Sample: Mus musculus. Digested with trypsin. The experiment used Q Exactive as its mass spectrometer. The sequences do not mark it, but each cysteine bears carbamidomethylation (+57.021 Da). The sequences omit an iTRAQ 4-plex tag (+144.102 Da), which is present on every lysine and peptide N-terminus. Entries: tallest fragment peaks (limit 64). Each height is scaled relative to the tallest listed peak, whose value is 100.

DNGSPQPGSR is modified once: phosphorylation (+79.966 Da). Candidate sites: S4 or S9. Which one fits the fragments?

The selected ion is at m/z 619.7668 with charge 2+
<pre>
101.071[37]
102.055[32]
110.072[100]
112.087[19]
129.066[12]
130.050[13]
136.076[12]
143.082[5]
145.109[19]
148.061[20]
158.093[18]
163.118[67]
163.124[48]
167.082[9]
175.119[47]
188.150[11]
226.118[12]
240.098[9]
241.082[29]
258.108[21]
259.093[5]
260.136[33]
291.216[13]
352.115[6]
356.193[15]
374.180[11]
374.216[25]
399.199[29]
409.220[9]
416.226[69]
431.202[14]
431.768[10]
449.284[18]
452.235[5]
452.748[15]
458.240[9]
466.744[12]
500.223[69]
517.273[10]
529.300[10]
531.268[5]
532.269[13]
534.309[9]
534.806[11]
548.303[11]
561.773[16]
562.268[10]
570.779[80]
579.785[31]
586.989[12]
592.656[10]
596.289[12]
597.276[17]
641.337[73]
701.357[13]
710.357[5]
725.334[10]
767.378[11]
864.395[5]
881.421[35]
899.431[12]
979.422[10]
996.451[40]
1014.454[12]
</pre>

site: S4 | peptide: DNGS(ph)PQPGSR. The signal assigned to y(4) at 416.226 and y(6) at 641.337 is compatible with S4 and not with S9.

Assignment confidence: 99%
Fragment assignments:
  101.07 Q immonium
  112.09 R-NH3 immonium
  145.11 whole tag
  158.09 y(1)-NH3
  175.12 y(1)
  260.14 b(1)
  374.18 b(2)
  399.20 y(4)-NH3
  416.23 y(4)
  431.20 b(3)
  500.22 b(4)-H3PO4
  570.78 precursor-H3PO4++
  597.28 b(5)-H3PO4
  641.34 y(6)
  710.36 y(7)-H3PO4
  725.33 b(6)-H3PO4
  767.38 y(8)-H3PO4
  881.42 y(9)-H3PO4